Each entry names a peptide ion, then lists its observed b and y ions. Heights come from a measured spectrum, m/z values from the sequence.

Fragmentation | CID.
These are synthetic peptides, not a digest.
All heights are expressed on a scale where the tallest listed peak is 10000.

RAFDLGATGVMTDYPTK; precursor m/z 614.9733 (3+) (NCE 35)
-----
[173.1103, 9] (y3^2)
[188.1106, 13] (b3^2)
[228.1455, 52] (b2)
[248.1605, 312] (y2)
[302.1661, 51] (b5^2)
[312.1554, 45] (y5^2)
[345.2133, 4873] (y3)
[362.6792, 204] (y6^2)
[366.1954, 682] (b7^2)
[375.2139, 158] (b3)
[416.7192, 1876] (b8^2)
[428.1995, 2605] (y7^2)
[445.2299, 1771] (b9^2)
[477.7337, 997] (y8^2)
[490.2408, 817] (b4)
[506.2444, 1702] (y9^2)
[508.2766, 4648] (y4)
[556.7682, 1531] (y10^2)
[560.2844, 5083] (b11^2)
[592.2868, 729] (y11^2)
[603.3250, 7959] (b5)
[620.7975, 129] (y12^2)
[623.3035, 3401] (y5)
[660.3464, 1190] (b6)
[668.3217, 3816] (b13^2)
[677.3396, 261] (y13^2)
[724.3512, 7520] (y6)
[731.3835, 2783] (b7)
[734.8530, 1447] (y14^2)
[749.8534, 10000] (b14^2)
[798.3798, 1213] (b15^2)
[832.4312, 2012] (b8)
[848.9036, 2898] (b16^2)
[855.3917, 9771] (y7)
[889.4526, 4155] (b9)
[954.4601, 1283] (y8)
[988.5211, 2427] (b10)
[1011.4816, 1492] (y9)
[1112.5293, 275] (y10)
[1119.5615, 95] (b11)
[1220.6093, 9] (b12)
[1240.5878, 59] (y12)
[1335.6361, 33] (b13)
[1498.6995, 8] (b14)
-----

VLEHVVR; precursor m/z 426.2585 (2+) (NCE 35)
-----
[175.1190, 859] (y1)
[213.1598, 2274] (b2)
[240.1343, 11] (b4^2)
[255.6610, 1743] (y4^2)
[274.1874, 1283] (y2)
[289.6685, 45] (b5^2)
[320.1823, 2776] (y5^2)
[339.2027, 80] (b6^2)
[342.2024, 430] (b3)
[373.2558, 2006] (y3)
[376.7243, 4241] (y6^2)
[479.2613, 632] (b4)
[510.3147, 4863] (y4)
[578.3297, 818] (b5)
[639.3573, 10000] (y5)
[677.3981, 738] (b6)
[752.4413, 748] (y6)
-----

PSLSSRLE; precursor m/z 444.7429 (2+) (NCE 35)
-----
[148.0604, 201] (y1)
[185.0921, 2495] (b2)
[261.1445, 221] (y2)
[296.1585, 25] (y5^2)
[298.1761, 998] (b3)
[314.6743, 345] (b6^2)
[352.7005, 358] (y6^2)
[371.2163, 1714] (b7^2)
[385.2082, 1343] (b4)
[396.2165, 171] (y7^2)
[417.2456, 1855] (y3)
[472.2402, 116] (b5)
[504.2776, 3679] (y4)
[591.3097, 10000] (y5)
[628.3413, 532] (b6)
[704.3937, 9160] (y6)
[741.4254, 435] (b7)
[791.4258, 5811] (y7)
-----

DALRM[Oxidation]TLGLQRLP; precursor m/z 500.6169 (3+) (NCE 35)
-----
[187.0713, 229] (b2)
[229.1547, 272] (y2)
[257.1608, 457] (y4^2)
[300.1554, 141] (b3)
[302.1496, 42] (b5^2)
[313.7029, 828] (y5^2)
[342.2136, 2097] (y6^2)
[352.6734, 995] (b6^2)
[385.2558, 1902] (y3)
[398.7556, 348] (y7^2)
[409.2155, 4165] (b7^2)
[437.7262, 1697] (b8^2)
[456.2565, 555] (b4)
[494.2682, 23] (b9^2)
[513.3143, 6787] (y4)
[522.7972, 97] (y9^2)
[558.2975, 1642] (b10^2)
[600.8477, 954] (y10^2)
[603.2919, 188] (b5)
[626.3984, 1171] (y5)
[636.3481, 1300] (b11^2)
[657.3897, 1577] (y11^2)
[683.4199, 10000] (y6)
[692.8901, 9746] (b12^2)
[692.9083, 9746] (y12^2)
[704.3396, 1526] (b6)
[796.5040, 174] (y7)
[817.4236, 1770] (b7)
[874.4451, 1304] (b8)
[897.5516, 6] (y8)
[987.5292, 193] (b9)
-----

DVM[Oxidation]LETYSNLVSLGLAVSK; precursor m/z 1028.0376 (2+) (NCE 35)
-----
[333.2133, 765] (y3)
[362.1380, 416] (b3)
[404.2504, 1493] (y4)
[437.2738, 2505] (y9^2)
[475.2221, 554] (b4)
[517.3344, 1307] (y5)
[574.3559, 6245] (y6)
[594.3533, 143] (y12^2)
[604.2647, 721] (b5)
[675.8850, 68] (y13^2)
[687.4399, 3054] (y7)
[705.3124, 595] (b6)
[726.4089, 88] (y14^2)
[774.4720, 10000] (y8)
[847.4722, 251] (y16^2)
[868.3757, 1124] (b7)
[873.5404, 3625] (y9)
[920.9899, 888] (y17^2)
[955.4077, 800] (b8)
[970.5241, 83] (y18^2)
[986.6245, 1168] (y10)
[1069.4507, 177] (b9)
[1100.6674, 1898] (y11)
[1182.5347, 2817] (b10)
[1187.6995, 4714] (y12)
[1281.6031, 5518] (b11)
[1350.7627, 2642] (y13)
[1368.6351, 1198] (b12)
[1451.8104, 2429] (y14)
[1481.7192, 1982] (b13)
[1538.7407, 889] (b14)
[1580.8530, 685] (y15)
[1651.8247, 1231] (b15)
[1693.9371, 350] (y16)
[1722.8618, 1449] (b16)
[1821.9303, 2686] (b17)
[1908.9623, 269] (b18)
-----

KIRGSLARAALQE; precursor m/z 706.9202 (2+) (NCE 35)
-----
[242.1863, 381] (b2)
[276.1190, 225] (y2)
[328.2161, 74] (b6^2)
[389.2031, 172] (y3)
[398.2874, 1392] (b3)
[436.2534, 27] (y8^2)
[441.7852, 1650] (b8^2)
[455.3089, 474] (b4)
[460.2402, 723] (y4)
[477.3038, 529] (b9^2)
[508.2802, 123] (y10^2)
[512.8223, 1324] (b10^2)
[531.2773, 182] (y5)
[542.3409, 235] (b5)
[569.3644, 2957] (b11^2)
[586.3307, 2568] (y11^2)
[633.3937, 10000] (b12^2)
[642.8727, 7905] (y12^2)
[655.4250, 1393] (b6)
[687.3784, 514] (y6)
[726.4621, 784] (b7)
[758.4155, 720] (y7)
[871.4996, 645] (y8)
[882.5632, 288] (b8)
[953.6003, 67] (b9)
[958.5316, 789] (y9)
[1015.5531, 6353] (y10)
[1024.6375, 81] (b10)
[1137.7214, 277] (b11)
[1171.6542, 233] (y11)
[1265.7800, 83] (b12)
-----

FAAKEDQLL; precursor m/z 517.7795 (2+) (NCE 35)
-----
[219.1128, 1538] (b2)
[245.1860, 1317] (y2)
[274.1474, 4] (b5^2)
[290.1499, 543] (b3)
[331.6609, 68] (b6^2)
[373.2082, 277] (y6^2)
[373.2445, 277] (y3)
[395.6901, 1598] (b7^2)
[408.7267, 52] (y7^2)
[418.2449, 502] (b4)
[452.2322, 10000] (b8^2)
[488.2715, 128] (y4)
[547.2875, 311] (b5)
[617.3141, 198] (y5)
[662.3144, 573] (b6)
[745.4091, 573] (y6)
[790.3730, 5659] (b7)
[816.4462, 3081] (y7)
[887.4833, 321] (y8)
[903.4570, 3306] (b8)
-----

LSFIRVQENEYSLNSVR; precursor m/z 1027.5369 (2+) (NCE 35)
-----
[348.1918, 352] (b3)
[361.2194, 522] (y3)
[461.2758, 199] (b4)
[475.2623, 798] (y4)
[484.2458, 314] (y8^2)
[487.2769, 457] (b8^2)
[541.2673, 158] (y9^2)
[544.2984, 143] (b9^2)
[588.3464, 893] (y5)
[608.8196, 274] (b10^2)
[617.3770, 2554] (b5)
[669.8179, 145] (y11^2)
[675.3784, 2391] (y6)
[690.3513, 262] (b11^2)
[716.4454, 1375] (b6)
[719.3521, 182] (y12^2)
[733.8674, 307] (b12^2)
[790.4094, 176] (b13^2)
[797.4026, 1259] (y13^2)
[838.4418, 9175] (y7)
[844.5040, 2590] (b7)
[847.4308, 239] (b14^2)
[853.9446, 869] (y14^2)
[890.9468, 206] (b15^2)
[927.4789, 1509] (y15^2)
[940.4811, 245] (b16^2)
[967.4843, 1796] (y8)
[970.9949, 772] (y16^2)
[973.5466, 8506] (b8)
[1081.5272, 10000] (y9)
[1087.5895, 1877] (b9)
[1210.5698, 3699] (y10)
[1216.6321, 7949] (b10)
[1338.6284, 4922] (y11)
[1379.6954, 2976] (b11)
[1437.6969, 7236] (y12)
[1466.7274, 1340] (b12)
[1579.8115, 1810] (b13)
[1593.7980, 128] (y13)
[1693.8544, 1575] (b14)
[1780.8865, 939] (b15)
[1853.9504, 322] (y15)
[1879.9548, 2852] (b16)
-----

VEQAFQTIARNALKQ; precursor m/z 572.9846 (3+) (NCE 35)
-----
[229.1183, 902] (b2)
[230.1499, 66] (y4^2)
[275.1714, 54] (y2)
[287.1714, 2] (y5^2)
[357.1768, 367] (b3)
[365.2219, 84] (y6^2)
[388.2554, 80] (y3)
[400.7405, 154] (y7^2)
[428.2140, 223] (b4)
[457.2825, 116] (y8^2)
[459.2926, 33] (y4)
[507.8064, 338] (y9^2)
[645.3699, 1635] (y11^2)
[665.3491, 230] (b12^2)
[680.8884, 1591] (y12^2)
[703.3409, 91] (b6)
[721.8912, 160] (b13^2)
[729.4366, 35] (y6)
[744.9177, 10000] (y13^2)
[785.9387, 371] (b14^2)
[800.4737, 249] (y7)
[804.3887, 15] (b7)
[809.4390, 1227] (y14^2)
[913.5578, 3] (y8)
[917.4727, 27] (b8)
[988.5098, 11] (b9)
[1014.6055, 2] (y9)
[1144.6110, 8] (b10)
[1258.6538, 3] (b11)
[1289.7324, 2] (y11)
[1329.6909, 4] (b12)
[1442.7750, 30] (b13)
-----

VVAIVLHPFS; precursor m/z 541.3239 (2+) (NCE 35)
-----
[199.1441, 2622] (b2)
[253.1183, 152] (y2)
[270.1812, 1813] (b3)
[350.1711, 3149] (y3)
[350.1949, 3149] (y6^2)
[366.7420, 11] (b7^2)
[383.2653, 2644] (b4)
[406.7369, 47] (y7^2)
[415.2683, 14] (b8^2)
[442.2554, 576] (y8^2)
[482.3337, 2749] (b5)
[487.2299, 2539] (y4)
[488.8026, 1285] (b9^2)
[491.7896, 91] (y9^2)
[595.4178, 2123] (b6)
[600.3140, 3921] (y5)
[699.3824, 5474] (y6)
[732.4767, 3867] (b7)
[812.4665, 2263] (y7)
[829.5294, 119] (b8)
[883.5036, 10000] (y8)
[976.5978, 245] (b9)
[982.5720, 175] (y9)
-----

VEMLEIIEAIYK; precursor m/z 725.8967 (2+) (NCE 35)
-----
[229.1183, 1885] (b2)
[310.1761, 3340] (y2)
[360.1588, 2433] (b3)
[423.2602, 1809] (y3)
[425.2577, 45] (y7^2)
[473.2428, 1812] (b4)
[494.2973, 4688] (y4)
[546.3210, 116] (y9^2)
[602.2854, 3552] (b5)
[611.8412, 2905] (y10^2)
[623.3399, 6196] (y5)
[676.3625, 540] (y11^2)
[715.3695, 5166] (b6)
[736.4240, 8701] (y6)
[828.4536, 3411] (b7)
[849.5081, 8516] (y7)
[957.4962, 3257] (b8)
[978.5506, 10000] (y8)
[1028.5332, 3203] (b9)
[1091.6346, 4558] (y9)
[1141.6173, 4438] (b10)
[1222.6752, 7422] (y10)
[1304.6807, 1223] (b11)
[1351.7178, 293] (y11)
-----

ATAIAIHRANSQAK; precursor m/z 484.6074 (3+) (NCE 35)
-----
[147.1128, 48] (y1)
[173.0921, 698] (b2)
[173.6079, 698] (y3^2)
[217.1239, 13] (y4^2)
[218.1499, 55] (y2)
[244.1292, 378] (b3)
[274.1454, 6] (y5^2)
[309.6639, 13] (y6^2)
[339.7003, 189] (b7^2)
[346.2085, 48] (y3)
[357.2133, 413] (b4)
[417.7509, 277] (b8^2)
[433.2405, 81] (y4)
[453.2694, 178] (b9^2)
[510.2909, 84] (b10^2)
[541.3344, 161] (b6)
[547.2834, 242] (y5)
[548.3045, 6938] (y10^2)
[553.8069, 65] (b11^2)
[604.8466, 4138] (y11^2)
[618.3206, 518] (y6)
[640.3651, 10000] (y12^2)
[653.3547, 523] (b13^2)
[678.3933, 247] (b7)
[690.8890, 816] (y13^2)
[774.4217, 26] (y7)
[834.4944, 8] (b8)
[905.5316, 2] (b9)
[911.4806, 39] (y8)
[1019.5745, 4] (b10)
[1024.5647, 5] (y9)
[1095.6018, 5] (y10)
[1106.6066, 1] (b11)
[1208.6858, 1] (y11)
-----

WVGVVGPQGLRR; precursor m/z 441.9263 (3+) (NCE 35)
-----
[166.1137, 2] (y2^2)
[175.1190, 64] (y1)
[222.6557, 2] (y3^2)
[251.1664, 12] (y4^2)
[286.1550, 1195] (b2)
[315.1957, 7] (y5^2)
[331.2201, 12] (y2)
[343.1765, 99] (b3)
[363.7221, 164] (y6^2)
[392.2328, 501] (y7^2)
[441.7670, 23] (y8^2)
[442.2449, 12] (b4)
[491.3012, 958] (y9^2)
[501.3256, 17] (y4)
[519.8120, 10000] (y10^2)
[541.3133, 75] (b5)
[569.3462, 1143] (y11^2)
[575.3300, 25] (b11^2)
[598.3348, 56] (b6)
[629.3842, 6] (y5)
[695.3875, 1] (b7)
[726.4370, 30] (y6)
[783.4584, 4] (y7)
[823.4461, 1] (b8)
[882.5268, 1] (y8)
[981.5952, 1] (y9)
-----